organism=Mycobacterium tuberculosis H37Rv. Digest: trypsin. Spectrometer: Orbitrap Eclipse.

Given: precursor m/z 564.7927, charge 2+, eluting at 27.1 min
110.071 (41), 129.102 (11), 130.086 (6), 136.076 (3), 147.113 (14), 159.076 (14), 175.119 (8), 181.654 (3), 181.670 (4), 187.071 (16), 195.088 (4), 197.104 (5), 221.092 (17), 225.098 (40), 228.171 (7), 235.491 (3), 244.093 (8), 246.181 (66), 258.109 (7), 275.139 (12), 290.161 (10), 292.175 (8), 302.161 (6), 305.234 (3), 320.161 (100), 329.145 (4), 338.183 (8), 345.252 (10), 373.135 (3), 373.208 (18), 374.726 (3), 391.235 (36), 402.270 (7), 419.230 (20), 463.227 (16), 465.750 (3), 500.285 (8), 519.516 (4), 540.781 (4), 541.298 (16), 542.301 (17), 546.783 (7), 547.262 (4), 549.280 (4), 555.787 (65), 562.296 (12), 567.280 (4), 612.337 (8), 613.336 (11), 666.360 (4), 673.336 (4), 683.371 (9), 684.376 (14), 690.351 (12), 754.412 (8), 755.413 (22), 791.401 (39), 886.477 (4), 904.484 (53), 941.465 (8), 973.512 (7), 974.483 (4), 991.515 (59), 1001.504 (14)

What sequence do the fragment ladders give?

Charge 2+ and m/z 564.7927 put the neutral mass of the precursor at 1127.571 Da.

y ladder from the C-terminus, baseline water + proton = 19.018:
y1 175.119: +156.101 = R
y? 463.227: +288.108 = a gap, perhaps C(+57.02) + K, or C(+57.02) + Q
y? 562.296: +99.069 = V
y? 690.351: +128.055 = Q
y? 791.401: +101.050 = T
y? 904.484: +113.083 = L/I
y? 991.515: +87.031 = S
From: last y ion; to: whole peptide (MH+); difference: 137.06 = H

b-ion series, N-terminus onward, starting at 1.007 (a proton):
b2 225.098: +224.091 = a gap, perhaps H + S
b3 338.183: +113.085 = L/I
b? 666.360: +328.177 = a gap, not read here

The steps fix HSLTQV<gap 288.108>R, where a mass stands for residues that they leave open. L = Leu or Ile.

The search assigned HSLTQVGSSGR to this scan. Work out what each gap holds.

288.108 = GSSG (calculated 288.107)
Calculated mass 1127.568 Da; observed 1127.571 Da.

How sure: high, 99%
Peaks accounted for:
| m/z | ion |
|---|---|
| 555.787 | p-H2O++ |
| 991.515 | y10 |
| 904.484 | y9 |
| 110.071 | immonium H |
| 225.098 | b2 |
| 791.401 | y8 |
| 463.227 | y5 |
| 690.351 | y7 |
| 562.296 | y6 |
| 275.139 | b5-H2O++ |
| 338.183 | b3 |
| 175.119 | y1 |
| 973.512 | y10-H2O |
| 197.104 | a2 |
| 974.483 | y10-NH3 |
| 886.477 | y9-H2O |
| 549.280 | b5-H2O |
| 666.360 | b6 |
Probable co-eluting peptide: DAGEAAAPAPEK, charge 2, m/z 563.77; its peaks: y1 147.113, b2 187.071, b3 244.093, b4 373.135, y3 373.208, y5 541.298, y6 612.337, y7 683.371, y8 754.412